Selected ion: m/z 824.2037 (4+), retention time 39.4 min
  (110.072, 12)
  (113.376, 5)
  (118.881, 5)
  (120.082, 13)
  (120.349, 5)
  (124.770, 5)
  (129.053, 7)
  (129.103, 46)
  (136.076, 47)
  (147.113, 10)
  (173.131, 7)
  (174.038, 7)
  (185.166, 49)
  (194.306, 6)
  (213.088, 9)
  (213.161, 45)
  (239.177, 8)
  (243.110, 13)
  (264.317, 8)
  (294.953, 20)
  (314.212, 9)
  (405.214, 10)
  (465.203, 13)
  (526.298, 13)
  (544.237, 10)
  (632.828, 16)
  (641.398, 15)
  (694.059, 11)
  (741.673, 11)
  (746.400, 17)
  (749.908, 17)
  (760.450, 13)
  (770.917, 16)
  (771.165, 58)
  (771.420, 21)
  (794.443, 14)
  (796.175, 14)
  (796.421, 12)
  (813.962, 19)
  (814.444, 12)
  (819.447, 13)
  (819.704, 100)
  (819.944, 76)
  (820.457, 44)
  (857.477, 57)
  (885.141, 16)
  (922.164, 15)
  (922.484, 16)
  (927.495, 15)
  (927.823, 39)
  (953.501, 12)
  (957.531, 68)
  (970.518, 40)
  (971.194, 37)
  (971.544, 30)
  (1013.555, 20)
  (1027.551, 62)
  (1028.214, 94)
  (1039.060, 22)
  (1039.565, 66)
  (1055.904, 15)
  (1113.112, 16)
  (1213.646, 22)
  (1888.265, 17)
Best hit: IVTAKQGAVNSFYTVSKTEILGGGRFGQVHK as its M+1 isotope
Confidence: 75%
Other candidates: IVTAKQGAVN(+0.98)SFYTVSKTEILGGGRFGQVHK (15%)
Protein match: Myosin light chain kinase family member 4 (MYLK4, Q86YV6)
Annotation, taking the likeliest candidate:
- imm. H, 110.072
- imm. F, 120.082
- y1-H2O+, 129.103
- imm. Y, 136.076
- y1+, 147.113
- a2+, 185.166
- b2+, 213.161
- b3+, 314.212
- b11-H2O++, 526.298
- b6+, 641.398
- y14++, 749.908
- y29++++, 770.917
- y29++++ iso1, 771.165
- y29++++ iso2, 771.420
- y15++, 813.962
- precursor-H2O++++, 819.447
- precursor-NH3++++, 819.704
- y16++, 857.477
- y26+++, 927.495
- y26+++ iso1, 927.823
- y18++, 957.531
- y29+++, 1027.551
- y19++, 1039.060
- y19++ iso1, 1039.565

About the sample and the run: Species of origin: Homo sapiens. The proteins had been digested by trypsin. Fragmentation: HCD.